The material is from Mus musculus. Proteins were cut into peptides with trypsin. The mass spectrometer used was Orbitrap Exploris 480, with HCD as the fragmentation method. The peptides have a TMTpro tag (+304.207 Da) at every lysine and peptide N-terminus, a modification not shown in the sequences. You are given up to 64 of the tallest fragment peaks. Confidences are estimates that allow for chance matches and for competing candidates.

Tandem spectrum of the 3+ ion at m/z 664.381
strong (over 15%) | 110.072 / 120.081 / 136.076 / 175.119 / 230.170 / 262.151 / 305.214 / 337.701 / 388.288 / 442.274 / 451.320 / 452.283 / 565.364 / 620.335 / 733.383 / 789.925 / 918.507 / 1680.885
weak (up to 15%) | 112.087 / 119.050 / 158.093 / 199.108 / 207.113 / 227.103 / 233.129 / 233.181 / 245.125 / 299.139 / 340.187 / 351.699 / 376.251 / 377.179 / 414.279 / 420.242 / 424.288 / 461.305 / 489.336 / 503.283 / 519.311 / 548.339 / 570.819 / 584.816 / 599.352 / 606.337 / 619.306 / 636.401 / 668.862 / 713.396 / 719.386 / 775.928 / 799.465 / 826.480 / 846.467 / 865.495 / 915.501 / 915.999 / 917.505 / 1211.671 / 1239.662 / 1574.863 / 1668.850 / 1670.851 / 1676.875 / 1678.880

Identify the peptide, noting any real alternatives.
FFNLNKLEDSR (99%)

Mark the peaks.
112.087  imm(R-NH3)
120.081  imm(F)
158.093  y1-NH3
175.119  y1
245.125  y2-NH3
262.151  y2
305.214  tag ion
377.179  y3
424.288  a1
452.283  b1
599.352  b2
619.306  y5
713.396  b3
799.465  b8-NH3²⁺
826.480  b4
865.495  b9²⁺

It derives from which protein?
Cytoplasmic aconitate hydratase (Aco1, P28271), residues 21 to 31.